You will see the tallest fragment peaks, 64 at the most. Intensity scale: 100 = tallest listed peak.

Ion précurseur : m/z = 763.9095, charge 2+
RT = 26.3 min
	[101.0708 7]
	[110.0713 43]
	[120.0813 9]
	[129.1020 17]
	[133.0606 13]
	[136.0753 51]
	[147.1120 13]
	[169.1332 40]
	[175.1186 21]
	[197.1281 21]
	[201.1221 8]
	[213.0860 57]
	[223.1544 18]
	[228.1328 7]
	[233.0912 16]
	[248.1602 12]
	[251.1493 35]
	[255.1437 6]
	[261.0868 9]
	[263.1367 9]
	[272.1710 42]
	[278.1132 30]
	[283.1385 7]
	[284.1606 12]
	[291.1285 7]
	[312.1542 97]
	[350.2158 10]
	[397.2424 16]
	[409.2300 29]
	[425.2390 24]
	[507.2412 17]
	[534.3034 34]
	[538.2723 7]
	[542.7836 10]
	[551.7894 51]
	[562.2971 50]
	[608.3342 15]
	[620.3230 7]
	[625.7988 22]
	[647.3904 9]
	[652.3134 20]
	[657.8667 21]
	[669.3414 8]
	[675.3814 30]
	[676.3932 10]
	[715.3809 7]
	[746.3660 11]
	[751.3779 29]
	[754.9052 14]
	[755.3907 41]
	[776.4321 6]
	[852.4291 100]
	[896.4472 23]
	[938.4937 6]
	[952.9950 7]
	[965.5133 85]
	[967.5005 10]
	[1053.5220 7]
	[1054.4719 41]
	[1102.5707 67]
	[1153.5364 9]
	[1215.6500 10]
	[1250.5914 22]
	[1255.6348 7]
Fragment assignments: 175.1186 = y1, 272.1710 = y2, 409.2300 = y3, 538.2723 = y4, 652.3134 = y5, 751.3779 = y6, 852.4291 = y7, 965.5133 = y8, 1102.5707 = y9, 551.7894 = y9^2, 1215.6500 = y10, 608.3342 = y10^2, 657.8667 = y11^2, 715.3809 = y12^2, 213.0860 = b2, 312.1542 = b3, 425.2390 = b4, 562.2971 = b5, 675.3814 = b6, 776.4321 = b7, 1255.6348 = b11, 255.1437 = y2-NH3, 542.7836 = y9-H2O^2, 284.1606 = a3, 397.2424 = a4, 534.3034 = a5, 647.3904 = a6, 754.9052 = p-H2O^2, 755.3907 = p-NH3^2, 201.1221 = int(TV), 223.1544 = int(LH-CO), 251.1493 = int(LH), 350.2158 = int(VLH), 110.0713 = Imm-H
Proposed peptide: PDVLHLTVNEHPR, confident
Modifications: none | Monoisotopic mass: 1525.8001 Da | Precursor error: +2.8 ppm | Backbone bonds with an ion: 12 of 12 | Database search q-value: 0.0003 | Measured neutral mass: 1525.804 Da | Order not fixed by the main ion series: none

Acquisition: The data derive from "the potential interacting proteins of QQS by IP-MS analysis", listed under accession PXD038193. Sample species: Arabidopsis thaliana. Recorded for this sample: material: anthers; time: flower stage 12-15; genotype: wild type; extract: anti-FLAG immunoprecipitation. Peptides were generated by digestion with trypsin. How were the spectra acquired? On LTQ, using HCD.